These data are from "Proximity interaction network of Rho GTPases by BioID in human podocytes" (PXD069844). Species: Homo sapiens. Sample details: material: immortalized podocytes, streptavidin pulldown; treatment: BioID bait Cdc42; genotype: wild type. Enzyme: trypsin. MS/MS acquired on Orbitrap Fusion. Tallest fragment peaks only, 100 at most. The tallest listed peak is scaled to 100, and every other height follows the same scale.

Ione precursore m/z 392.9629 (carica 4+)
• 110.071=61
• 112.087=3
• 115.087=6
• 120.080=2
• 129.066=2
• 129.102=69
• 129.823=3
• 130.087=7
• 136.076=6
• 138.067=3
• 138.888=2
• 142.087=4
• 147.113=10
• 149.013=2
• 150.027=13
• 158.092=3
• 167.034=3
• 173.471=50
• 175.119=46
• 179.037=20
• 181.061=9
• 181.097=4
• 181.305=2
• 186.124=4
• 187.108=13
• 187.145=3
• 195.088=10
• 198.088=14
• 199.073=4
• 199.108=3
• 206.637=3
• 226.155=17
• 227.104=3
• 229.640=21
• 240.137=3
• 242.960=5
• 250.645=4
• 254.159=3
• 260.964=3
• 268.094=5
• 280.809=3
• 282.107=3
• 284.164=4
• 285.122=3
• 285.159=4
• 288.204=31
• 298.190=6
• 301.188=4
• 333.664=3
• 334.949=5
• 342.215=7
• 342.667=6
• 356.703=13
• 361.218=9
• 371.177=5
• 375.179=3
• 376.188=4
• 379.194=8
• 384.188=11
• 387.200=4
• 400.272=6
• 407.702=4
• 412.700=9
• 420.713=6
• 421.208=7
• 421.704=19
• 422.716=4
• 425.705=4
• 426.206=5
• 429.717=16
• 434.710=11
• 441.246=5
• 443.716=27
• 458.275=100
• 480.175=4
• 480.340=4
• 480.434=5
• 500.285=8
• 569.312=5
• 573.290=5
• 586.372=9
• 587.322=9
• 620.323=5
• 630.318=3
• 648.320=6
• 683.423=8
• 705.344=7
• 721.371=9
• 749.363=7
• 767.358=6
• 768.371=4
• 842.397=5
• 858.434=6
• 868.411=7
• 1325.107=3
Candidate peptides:
1. HGFREGTTPKPK[Carboxymethyl]R (0.75)
2. another sequence or form (0.25)
Assignments:
mz,ion
110.071,imm. H
112.087,imm. R-NH3
120.080,imm. F
158.092,y1-NH3
175.119,y1
195.088,b2
229.640,y3^2
333.664,b6-H2O^2
342.215,y5^2
342.667,b6^2
361.218,y2
384.188,b7-H2O^2
434.710,b8-H2O^2
441.246,y3-NH3
443.716,b8^2
458.275,y3
586.372,y4
683.423,y5
767.358,b7-H2O
868.411,b8-H2O